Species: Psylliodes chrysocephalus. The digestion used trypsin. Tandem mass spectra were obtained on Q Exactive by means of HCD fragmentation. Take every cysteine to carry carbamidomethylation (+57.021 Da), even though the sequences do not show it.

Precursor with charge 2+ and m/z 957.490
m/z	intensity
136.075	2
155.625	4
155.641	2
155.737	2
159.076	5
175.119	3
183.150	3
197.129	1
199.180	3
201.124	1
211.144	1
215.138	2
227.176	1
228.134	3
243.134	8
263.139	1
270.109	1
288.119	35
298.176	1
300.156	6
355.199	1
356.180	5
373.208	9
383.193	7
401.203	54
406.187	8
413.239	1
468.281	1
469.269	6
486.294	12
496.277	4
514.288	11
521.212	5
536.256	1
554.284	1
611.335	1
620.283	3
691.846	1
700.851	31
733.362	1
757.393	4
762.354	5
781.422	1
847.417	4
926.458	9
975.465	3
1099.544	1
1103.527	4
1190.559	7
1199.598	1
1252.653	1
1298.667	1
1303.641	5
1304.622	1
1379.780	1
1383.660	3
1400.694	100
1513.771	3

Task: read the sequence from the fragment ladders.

Neutral mass 1912.965 Da (precursor m/z 957.490, 2+).

Series: y; read from: C-terminus; start: water plus a proton (19.018):
y1 175.119: +156.101 = R
y3 406.187: +231.068 = possibly A + C(+57.02)
y4 521.212: +115.025 = D
y5 620.283: +99.071 = V
y6 733.362: +113.079 = L/I
y8 975.465: +242.103 = possibly N + Q
y9 1103.527: +128.062 = Q
y10 1190.559: +87.032 = S
y11 1303.641: +113.082 = L/I
y12 1400.694: +97.053 = P
y13 1513.771: +113.077 = L/I
Mass difference, last y ion to MH+: 400.20 = a gap, left open

Reading the b ions from the N-terminus, with a proton (1.007) as the start:
b2 159.076: +158.069 = possibly A + S, or G + T
b3 288.119: +129.043 = E
b4 401.203: +113.084 = L/I
b5 514.288: +113.085 = L/I
b6 611.335: +97.047 = P

Putting the steps together: <158.069>ELLPLSQ<242.103>LVD<231.068>R. This is not a full sequence. L is written for L/I.

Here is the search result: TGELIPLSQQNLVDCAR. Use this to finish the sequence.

TG accounts for the 158.069 gap (calc. 158.069).
QN accounts for the 242.103 gap (calc. 242.102).
C[+57.0215]A accounts for the 231.068 gap (calc. 231.068).
Calculated mass 1912.968 Da; observed 1912.965 Da.

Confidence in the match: 99%
Annotation:
ion	m/z
b_2	159.076
y_1	175.119
int IP-28	183.150
int LI-28	199.180
int LS	201.124
int IP	211.144
int EL-28	215.138
int LI	227.176
int NL	228.134
int EL	243.134
b_3-18	270.109
b_3	288.119
int PLS	298.176
int GEL	300.156
a_4	373.208
b_4-18	383.193
b_4	401.203
y_3	406.187
int GELI	413.239
a_5	486.294
b_5-18	496.277
b_5	514.288
y_4	521.212
b_6	611.335
y_5	620.283
y_12-18^2	691.846
y_12^2	700.851
y_6	733.362
y_13^2	757.393
y_8	975.465
y_9	1103.527
y_10	1190.559
y_11	1303.641
y_12-17	1383.660
y_12	1400.694
y_13	1513.771